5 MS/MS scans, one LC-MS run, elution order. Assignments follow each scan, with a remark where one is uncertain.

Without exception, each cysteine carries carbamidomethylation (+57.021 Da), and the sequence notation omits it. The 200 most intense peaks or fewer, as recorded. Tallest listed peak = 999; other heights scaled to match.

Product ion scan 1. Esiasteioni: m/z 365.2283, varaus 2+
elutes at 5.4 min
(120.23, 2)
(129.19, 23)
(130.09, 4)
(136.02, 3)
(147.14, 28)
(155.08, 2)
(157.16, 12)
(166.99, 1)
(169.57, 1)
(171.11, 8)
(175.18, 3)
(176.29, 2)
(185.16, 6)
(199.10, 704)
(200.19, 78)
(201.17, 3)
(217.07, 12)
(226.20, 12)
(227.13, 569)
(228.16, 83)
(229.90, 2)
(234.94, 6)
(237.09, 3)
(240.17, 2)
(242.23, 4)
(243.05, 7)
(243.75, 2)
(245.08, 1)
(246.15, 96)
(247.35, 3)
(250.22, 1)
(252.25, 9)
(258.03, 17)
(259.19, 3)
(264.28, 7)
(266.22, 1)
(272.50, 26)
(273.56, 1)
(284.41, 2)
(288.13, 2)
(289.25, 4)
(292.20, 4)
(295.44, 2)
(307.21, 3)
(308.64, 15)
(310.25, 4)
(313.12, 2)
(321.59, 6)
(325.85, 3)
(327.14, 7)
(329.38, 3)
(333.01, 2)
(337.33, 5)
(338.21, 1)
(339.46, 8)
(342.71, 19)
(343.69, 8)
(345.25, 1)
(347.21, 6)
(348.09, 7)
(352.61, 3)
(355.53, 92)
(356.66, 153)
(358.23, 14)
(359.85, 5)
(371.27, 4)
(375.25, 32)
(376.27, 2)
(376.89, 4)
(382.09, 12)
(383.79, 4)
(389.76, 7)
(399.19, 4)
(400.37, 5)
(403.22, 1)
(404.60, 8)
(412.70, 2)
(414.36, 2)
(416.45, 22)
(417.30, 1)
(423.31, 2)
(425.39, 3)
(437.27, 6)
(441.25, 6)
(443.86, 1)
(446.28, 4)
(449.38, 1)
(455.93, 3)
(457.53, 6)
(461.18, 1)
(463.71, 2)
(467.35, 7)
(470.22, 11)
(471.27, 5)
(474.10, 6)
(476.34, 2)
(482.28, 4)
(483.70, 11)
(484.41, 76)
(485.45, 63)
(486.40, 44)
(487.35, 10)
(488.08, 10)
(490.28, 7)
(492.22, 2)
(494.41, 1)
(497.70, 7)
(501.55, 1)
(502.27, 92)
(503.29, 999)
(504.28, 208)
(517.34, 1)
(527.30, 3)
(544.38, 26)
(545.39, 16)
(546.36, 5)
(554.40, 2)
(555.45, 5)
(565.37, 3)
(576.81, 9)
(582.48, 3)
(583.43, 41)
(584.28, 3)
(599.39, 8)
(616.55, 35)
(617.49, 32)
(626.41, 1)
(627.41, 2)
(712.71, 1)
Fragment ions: {"147.14": "y1", "375.25": "y3", "503.29": "y5", "616.55": "y6", "227.13": "b2", "583.43": "b6", "129.19": "y1-18", "199.10": "a2", "376.27": "y3+i", "504.28": "y5+i", "584.28": "b6+i"}
Candidates, best first:
1. ILAGDIK: 0.65
2. LLGAIDK: 0.25
Different peptides fit this precursor.

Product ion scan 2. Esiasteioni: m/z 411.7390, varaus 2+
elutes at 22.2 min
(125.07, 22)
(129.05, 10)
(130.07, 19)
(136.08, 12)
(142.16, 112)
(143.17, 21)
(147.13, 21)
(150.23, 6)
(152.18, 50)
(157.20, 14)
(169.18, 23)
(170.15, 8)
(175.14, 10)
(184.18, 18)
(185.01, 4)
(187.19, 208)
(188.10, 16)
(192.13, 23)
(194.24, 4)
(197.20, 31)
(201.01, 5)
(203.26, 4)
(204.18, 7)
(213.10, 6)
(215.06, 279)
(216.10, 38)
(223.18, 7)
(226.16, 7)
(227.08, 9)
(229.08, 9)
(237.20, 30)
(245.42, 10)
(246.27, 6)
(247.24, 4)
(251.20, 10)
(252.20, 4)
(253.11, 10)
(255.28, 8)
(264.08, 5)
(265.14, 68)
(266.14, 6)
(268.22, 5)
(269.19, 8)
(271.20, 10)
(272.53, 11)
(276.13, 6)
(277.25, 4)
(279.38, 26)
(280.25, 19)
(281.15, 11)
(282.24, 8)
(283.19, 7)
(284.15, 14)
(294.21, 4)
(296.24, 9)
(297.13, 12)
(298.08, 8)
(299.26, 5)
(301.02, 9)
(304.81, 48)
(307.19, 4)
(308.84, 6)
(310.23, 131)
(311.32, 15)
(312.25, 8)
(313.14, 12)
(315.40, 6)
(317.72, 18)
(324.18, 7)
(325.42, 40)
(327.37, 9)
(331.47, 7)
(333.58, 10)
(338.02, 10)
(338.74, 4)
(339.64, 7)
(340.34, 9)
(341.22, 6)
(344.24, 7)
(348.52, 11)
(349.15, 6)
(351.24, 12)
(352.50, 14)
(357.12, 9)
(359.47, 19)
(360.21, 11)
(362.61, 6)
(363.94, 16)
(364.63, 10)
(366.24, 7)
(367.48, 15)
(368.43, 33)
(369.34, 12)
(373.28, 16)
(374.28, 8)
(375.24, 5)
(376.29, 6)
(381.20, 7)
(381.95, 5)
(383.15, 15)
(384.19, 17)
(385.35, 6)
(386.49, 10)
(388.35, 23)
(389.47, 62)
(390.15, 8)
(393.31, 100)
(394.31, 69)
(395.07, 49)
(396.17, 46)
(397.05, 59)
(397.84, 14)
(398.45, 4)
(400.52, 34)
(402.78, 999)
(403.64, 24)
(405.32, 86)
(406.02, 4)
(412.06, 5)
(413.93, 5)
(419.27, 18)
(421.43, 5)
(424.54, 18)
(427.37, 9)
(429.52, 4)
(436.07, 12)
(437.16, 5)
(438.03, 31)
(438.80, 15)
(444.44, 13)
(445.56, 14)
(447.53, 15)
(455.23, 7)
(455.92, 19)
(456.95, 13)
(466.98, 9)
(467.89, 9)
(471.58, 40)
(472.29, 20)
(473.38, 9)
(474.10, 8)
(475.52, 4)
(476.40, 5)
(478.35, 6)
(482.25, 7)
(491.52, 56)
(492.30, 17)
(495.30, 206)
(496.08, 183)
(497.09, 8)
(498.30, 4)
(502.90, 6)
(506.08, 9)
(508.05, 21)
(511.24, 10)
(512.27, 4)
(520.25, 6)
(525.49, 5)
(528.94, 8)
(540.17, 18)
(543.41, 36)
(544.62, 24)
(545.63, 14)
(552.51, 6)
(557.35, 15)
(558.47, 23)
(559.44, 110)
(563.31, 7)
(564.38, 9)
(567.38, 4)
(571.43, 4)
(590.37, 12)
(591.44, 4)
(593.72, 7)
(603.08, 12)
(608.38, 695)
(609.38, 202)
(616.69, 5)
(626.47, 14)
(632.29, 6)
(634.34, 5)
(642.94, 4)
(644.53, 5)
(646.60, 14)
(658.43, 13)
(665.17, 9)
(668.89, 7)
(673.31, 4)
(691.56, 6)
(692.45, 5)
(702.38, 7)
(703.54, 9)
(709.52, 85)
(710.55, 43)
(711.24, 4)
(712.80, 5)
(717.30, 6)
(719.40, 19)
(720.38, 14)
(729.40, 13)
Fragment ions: {"147.13": "y1", "495.30": "y5", "608.38": "y6", "709.52": "y7", "215.06": "b2", "472.29": "b5", "197.20": "b2-18", "310.23": "b3-18", "187.19": "a2", "402.78": "precursor-18^2", "609.38": "y6+i", "710.55": "y7+i"}
Candidates, best first:
1. LTLGSGFK: 0.90
Share of listed intensity explained: 49%
Cleavages seen: 5 of 7
Source protein: Kinteoplast poly(A) polymerase complex 1 subunit (Tb11.01.7510, Q381K1)
Protein positions: 328-335
Order not shown by the fragments: G4-S5, G6-F7

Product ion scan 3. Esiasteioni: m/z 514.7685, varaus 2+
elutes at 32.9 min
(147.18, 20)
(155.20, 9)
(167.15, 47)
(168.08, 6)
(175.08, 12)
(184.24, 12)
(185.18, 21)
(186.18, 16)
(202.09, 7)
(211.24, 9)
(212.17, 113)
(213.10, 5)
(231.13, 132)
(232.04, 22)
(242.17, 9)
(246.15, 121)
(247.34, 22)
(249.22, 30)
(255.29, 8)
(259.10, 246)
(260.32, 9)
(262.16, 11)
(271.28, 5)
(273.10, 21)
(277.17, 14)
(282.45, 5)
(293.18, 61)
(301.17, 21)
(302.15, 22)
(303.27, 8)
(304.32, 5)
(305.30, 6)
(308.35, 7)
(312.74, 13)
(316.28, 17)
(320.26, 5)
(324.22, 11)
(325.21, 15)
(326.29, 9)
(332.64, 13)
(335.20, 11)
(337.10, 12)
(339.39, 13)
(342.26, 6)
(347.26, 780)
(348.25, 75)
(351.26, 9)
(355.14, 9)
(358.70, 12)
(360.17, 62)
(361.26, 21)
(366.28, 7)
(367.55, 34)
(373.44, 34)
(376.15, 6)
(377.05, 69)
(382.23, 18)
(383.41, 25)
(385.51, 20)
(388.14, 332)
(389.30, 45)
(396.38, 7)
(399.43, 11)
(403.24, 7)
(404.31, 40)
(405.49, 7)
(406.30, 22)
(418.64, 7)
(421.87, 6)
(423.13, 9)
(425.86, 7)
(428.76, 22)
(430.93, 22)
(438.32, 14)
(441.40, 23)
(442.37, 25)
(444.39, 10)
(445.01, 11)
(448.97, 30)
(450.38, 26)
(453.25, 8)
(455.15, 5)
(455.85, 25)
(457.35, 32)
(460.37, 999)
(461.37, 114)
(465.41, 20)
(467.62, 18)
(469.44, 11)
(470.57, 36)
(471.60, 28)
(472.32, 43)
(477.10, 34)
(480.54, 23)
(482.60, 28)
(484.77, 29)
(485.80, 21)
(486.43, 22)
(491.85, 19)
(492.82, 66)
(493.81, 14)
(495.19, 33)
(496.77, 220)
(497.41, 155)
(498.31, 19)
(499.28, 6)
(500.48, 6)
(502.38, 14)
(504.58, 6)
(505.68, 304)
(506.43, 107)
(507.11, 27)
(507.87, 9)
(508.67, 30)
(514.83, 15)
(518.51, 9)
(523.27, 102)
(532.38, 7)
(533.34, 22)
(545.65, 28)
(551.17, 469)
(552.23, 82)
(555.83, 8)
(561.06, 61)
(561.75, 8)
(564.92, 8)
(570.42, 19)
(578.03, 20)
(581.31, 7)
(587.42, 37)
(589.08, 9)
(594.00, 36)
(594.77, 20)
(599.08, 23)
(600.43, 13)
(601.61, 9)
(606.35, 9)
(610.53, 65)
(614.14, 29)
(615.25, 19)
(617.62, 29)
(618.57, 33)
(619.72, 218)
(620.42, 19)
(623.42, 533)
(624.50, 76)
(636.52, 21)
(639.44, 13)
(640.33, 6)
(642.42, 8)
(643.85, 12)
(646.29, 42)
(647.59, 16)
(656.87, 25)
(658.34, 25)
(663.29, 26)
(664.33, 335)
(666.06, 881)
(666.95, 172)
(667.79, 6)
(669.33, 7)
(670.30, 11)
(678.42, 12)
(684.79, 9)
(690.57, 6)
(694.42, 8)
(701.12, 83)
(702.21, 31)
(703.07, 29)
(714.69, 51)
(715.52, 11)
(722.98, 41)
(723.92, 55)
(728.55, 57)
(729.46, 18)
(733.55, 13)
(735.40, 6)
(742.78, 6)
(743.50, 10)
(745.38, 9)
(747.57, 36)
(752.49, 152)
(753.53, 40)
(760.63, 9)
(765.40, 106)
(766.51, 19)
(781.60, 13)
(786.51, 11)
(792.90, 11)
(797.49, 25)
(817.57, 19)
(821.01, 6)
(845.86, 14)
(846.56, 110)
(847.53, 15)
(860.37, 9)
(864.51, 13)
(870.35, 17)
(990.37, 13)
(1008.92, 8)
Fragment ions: {"147.18": "y1", "246.15": "y2", "347.26": "y3", "460.37": "y4", "231.13": "y4^2", "623.42": "y5", "752.49": "y6", "406.30": "b3", "442.37": "y4-18", "259.10": "b2-18", "388.14": "b3-18", "551.17": "b4-18", "664.33": "b5-18", "765.40": "b6-18", "249.22": "a2", "505.68": "precursor-18^2", "389.30": "b3-18+i", "461.37": "y4+i", "552.23": "b4-18+i", "624.50": "y5+i", "753.53": "y6+i", "766.51": "b6-18+i"}
Candidates, best first:
1. EFEYLTVK: 0.98
Share of listed intensity explained: 48%
Cleavages seen: 6 of 7
Source protein: Uncharacterized protein (Tb07.13M20.420, Q57YA9)
Protein positions: 96-103
Order not shown by the fragments: E1-F2

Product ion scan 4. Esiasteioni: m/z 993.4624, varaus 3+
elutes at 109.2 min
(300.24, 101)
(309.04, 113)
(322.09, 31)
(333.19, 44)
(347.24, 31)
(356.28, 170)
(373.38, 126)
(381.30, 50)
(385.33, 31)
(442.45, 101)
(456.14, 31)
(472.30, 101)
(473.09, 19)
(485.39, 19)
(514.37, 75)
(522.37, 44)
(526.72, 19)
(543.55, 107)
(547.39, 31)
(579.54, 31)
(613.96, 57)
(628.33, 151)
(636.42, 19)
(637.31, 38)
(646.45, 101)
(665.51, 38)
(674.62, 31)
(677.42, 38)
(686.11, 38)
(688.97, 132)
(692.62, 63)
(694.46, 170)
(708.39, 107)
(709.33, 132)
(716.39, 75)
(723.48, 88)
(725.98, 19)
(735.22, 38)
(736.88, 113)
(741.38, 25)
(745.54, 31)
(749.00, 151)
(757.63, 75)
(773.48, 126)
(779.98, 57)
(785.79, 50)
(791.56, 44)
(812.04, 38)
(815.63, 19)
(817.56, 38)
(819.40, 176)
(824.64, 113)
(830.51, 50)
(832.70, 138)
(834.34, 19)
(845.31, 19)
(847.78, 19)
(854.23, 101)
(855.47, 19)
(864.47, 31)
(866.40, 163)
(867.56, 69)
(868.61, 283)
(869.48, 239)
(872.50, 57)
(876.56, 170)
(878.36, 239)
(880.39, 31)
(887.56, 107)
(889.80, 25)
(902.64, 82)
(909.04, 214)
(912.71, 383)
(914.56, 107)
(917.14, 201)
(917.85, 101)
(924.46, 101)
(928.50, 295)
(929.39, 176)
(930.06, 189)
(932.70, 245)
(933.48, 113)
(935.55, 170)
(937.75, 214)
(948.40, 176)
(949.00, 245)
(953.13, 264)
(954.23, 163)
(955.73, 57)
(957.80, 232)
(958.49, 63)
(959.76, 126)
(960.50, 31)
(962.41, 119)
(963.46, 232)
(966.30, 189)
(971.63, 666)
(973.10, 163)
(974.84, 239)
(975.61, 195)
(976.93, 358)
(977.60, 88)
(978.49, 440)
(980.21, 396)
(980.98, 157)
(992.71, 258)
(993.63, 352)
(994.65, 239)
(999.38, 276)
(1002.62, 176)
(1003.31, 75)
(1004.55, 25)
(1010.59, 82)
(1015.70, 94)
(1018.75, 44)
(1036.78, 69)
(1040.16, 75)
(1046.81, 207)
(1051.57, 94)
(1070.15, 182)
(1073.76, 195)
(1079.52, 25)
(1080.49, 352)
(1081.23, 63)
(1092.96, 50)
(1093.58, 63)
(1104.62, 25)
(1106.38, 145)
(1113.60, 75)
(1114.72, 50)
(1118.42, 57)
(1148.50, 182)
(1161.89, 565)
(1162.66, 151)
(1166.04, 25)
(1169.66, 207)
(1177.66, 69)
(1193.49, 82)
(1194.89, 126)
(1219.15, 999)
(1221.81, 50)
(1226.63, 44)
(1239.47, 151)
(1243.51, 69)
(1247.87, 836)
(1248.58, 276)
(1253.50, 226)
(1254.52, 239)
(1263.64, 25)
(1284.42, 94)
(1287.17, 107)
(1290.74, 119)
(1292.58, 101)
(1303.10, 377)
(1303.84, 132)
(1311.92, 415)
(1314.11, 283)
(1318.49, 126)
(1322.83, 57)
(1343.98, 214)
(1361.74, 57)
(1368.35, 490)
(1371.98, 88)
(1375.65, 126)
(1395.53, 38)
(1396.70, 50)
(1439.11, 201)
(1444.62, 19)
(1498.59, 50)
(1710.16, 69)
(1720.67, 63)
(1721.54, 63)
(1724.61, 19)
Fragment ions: no assignments
Candidates, best first: no reliable match

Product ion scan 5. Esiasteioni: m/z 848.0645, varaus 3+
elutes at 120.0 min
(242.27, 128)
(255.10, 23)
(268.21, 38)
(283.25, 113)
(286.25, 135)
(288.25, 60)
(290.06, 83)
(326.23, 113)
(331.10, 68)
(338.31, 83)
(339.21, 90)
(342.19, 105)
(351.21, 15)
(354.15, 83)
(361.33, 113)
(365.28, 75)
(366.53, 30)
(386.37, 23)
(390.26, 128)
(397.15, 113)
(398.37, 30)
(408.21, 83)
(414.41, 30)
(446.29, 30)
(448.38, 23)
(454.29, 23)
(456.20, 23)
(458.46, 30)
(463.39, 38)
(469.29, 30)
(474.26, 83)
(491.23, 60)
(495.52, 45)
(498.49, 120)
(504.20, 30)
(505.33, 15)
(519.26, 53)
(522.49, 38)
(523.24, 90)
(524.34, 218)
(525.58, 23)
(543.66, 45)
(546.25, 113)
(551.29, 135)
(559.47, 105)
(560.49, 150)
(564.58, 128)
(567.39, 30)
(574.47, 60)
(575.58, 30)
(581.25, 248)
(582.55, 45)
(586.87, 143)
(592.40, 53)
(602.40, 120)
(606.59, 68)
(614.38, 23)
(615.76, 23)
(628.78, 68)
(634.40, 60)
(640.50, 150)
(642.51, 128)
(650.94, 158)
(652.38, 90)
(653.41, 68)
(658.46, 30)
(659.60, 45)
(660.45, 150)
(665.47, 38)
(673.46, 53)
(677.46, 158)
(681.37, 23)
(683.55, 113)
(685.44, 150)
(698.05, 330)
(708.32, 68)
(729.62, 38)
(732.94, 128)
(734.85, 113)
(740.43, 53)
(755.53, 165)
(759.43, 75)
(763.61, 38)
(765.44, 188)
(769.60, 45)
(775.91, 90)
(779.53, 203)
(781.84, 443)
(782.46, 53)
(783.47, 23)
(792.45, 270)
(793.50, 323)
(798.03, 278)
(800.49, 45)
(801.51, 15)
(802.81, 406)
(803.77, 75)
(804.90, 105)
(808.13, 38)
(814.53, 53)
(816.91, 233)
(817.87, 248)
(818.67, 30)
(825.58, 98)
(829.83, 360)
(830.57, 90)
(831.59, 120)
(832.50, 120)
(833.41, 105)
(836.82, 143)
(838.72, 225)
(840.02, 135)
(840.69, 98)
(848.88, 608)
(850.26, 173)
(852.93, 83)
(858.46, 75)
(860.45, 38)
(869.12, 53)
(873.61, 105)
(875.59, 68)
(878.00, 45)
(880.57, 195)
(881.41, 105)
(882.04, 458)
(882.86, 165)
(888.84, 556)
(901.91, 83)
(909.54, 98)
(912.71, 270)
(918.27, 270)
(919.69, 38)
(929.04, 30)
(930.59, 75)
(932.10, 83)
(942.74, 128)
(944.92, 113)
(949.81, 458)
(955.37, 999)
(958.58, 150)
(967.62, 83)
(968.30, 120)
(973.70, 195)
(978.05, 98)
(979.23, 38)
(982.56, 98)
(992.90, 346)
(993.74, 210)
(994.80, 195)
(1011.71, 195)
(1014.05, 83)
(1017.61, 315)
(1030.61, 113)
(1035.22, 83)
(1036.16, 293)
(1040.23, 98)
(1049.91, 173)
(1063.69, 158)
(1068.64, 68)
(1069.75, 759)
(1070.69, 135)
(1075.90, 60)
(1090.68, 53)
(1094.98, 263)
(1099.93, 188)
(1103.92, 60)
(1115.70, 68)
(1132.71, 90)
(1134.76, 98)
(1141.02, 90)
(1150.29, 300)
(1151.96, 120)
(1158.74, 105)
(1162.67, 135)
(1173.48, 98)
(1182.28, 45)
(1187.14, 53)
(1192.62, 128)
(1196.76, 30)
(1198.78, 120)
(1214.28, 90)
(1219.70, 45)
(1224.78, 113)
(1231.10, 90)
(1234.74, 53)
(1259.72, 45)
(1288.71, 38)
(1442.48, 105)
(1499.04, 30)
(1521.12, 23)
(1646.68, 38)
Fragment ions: no assignments
Candidates, best first: unassigned

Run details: This sample is of Trypanosoma brucei brucei TREU927 origin. Affinity-purified small subunit assembly intermediate of the Trypanosoma brucei mitochondrial ribosome was analysed by LC-MS/MS to inventory mitoribosomal proteins and maturation factors. The inventory supported a cryo-EM structure. No comparison groups are designed. The sample: strain: TREU927; material: affinity-purified mitoribosomal small subunit assembly intermediate. The peptides come from proteins digested with trypsin. Instrument: LTQ Orbitrap Elite. The fragment scans are low resolution (about ±0.5 m/z).